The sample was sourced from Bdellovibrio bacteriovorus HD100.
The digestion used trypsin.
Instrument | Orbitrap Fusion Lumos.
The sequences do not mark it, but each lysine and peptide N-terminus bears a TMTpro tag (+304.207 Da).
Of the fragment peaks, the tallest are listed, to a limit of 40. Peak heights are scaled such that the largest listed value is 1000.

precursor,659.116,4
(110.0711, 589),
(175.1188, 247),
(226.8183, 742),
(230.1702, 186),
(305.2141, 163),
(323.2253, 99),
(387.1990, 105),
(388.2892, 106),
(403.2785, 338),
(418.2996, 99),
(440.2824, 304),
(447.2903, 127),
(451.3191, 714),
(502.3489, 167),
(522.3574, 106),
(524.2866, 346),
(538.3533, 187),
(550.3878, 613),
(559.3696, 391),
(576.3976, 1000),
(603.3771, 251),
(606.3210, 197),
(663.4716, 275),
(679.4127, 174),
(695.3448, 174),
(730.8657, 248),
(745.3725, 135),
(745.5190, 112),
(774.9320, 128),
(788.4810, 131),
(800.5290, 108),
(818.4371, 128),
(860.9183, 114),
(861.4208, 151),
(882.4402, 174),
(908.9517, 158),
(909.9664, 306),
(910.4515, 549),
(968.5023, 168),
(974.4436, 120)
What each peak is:
mz,ion
110.0711,imm H
305.2141,y5+++
451.3191,y1
550.3878,y2
663.4716,y3
695.3448,b9++
730.8657,b10++
800.5290,y4
818.4371,b5-CH4SO
860.9183,b12++
861.4208,b12++ isotope
882.4402,b5
908.9517,b13-NH3++
Candidate peptides:
1) M[Oxidation]MIADIHEQAPYLHIVK | tentative
2) MM[Oxidation]IADIHEQAPYLHIVK | tentative
The site of the modification is ambiguous.
Protein match: Ppx protein (ppx, Q6MP50) | Protein positions: 32-48 | Precursor neutral mass: 2632.435 Da